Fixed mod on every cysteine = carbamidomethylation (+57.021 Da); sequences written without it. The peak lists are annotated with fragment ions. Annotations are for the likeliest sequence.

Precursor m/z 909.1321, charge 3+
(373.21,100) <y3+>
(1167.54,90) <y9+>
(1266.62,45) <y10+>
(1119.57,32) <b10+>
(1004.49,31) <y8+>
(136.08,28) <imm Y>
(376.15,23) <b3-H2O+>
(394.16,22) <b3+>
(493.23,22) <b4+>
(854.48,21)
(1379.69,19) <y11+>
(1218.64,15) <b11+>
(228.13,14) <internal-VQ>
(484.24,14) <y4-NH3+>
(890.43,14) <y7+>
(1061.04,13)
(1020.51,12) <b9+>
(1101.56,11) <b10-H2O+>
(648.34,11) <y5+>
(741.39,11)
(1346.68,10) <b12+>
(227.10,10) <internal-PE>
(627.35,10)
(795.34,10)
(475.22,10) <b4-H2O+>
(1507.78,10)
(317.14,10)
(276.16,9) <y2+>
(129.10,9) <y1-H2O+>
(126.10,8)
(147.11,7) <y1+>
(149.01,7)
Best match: ETYVIDKNGVVQLVYNNQFQPEK
Confidence: 0.99
Mods: none | Formula: C123H189N31O39 | Mass error: -0.5 ppm | Matched intensity: 85% | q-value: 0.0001 | Protein match: Peroxiredoxin Q, chloroplastic (KIW84_040684, A0A9D5AKE0) | Protein's organism: Pisum sativum | Observed mass: 2724.374 Da | Stretches of unproven order: E1-Y3, I5-G9, N17-Q18, F19-Q20

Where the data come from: The sample was prepared from Lathyrus oleraceus. Sample details: material: chloroplast membrane fraction; extract: sucrose gradient membrane fraction, in-gel tryptic digest. enzyme=trypsin. Measured on Orbitrap Eclipse.